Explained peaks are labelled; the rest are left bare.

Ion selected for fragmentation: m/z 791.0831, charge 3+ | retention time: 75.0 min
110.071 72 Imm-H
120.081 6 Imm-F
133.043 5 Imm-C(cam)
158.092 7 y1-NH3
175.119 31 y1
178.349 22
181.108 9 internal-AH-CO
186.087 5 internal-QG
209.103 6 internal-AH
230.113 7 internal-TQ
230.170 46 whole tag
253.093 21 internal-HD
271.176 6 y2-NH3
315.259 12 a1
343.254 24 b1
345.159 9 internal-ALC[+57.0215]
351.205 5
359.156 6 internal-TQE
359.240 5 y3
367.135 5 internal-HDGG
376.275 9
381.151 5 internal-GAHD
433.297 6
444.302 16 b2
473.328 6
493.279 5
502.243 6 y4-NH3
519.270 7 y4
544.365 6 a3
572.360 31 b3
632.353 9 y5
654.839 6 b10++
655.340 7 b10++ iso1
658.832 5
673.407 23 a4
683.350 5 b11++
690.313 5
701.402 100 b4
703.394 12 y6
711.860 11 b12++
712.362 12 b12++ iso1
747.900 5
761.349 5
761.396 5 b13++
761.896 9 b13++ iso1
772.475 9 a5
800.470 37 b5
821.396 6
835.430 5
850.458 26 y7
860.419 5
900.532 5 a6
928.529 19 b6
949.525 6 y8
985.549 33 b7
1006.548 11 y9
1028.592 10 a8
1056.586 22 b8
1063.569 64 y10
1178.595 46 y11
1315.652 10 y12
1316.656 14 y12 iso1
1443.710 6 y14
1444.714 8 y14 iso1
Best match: [+229.1629]-ITQEVQGAHDGGVFALC[+57.0215]ALR [99%]
Chemical formula: C100[13C]4H168N29[15N]O31S; Calculated mass: 2370.2317 Da; Backbone bonds with an ion: 18 of 19; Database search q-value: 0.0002; Protein match: Echinoderm microtubule-associated protein-like 2 (Eml2, Q7TNG5); Position in protein: 285-304; Species: Mus musculus

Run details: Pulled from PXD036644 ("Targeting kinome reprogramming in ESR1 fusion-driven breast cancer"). The study covers Homo sapiens and Mus musculus. Cryo-pulverized tumors lysed in 8M urea, LysC/trypsin digested, TMT11 labelled, high-pH RP fractionated (96 to 25 fractions); Fe-NTA phosphopeptide enrichment; Easy-nLC 1200 with Orbitrap Fusion Lumos, HCD. Digestion was done with trypsin. Fragmentation: HCD.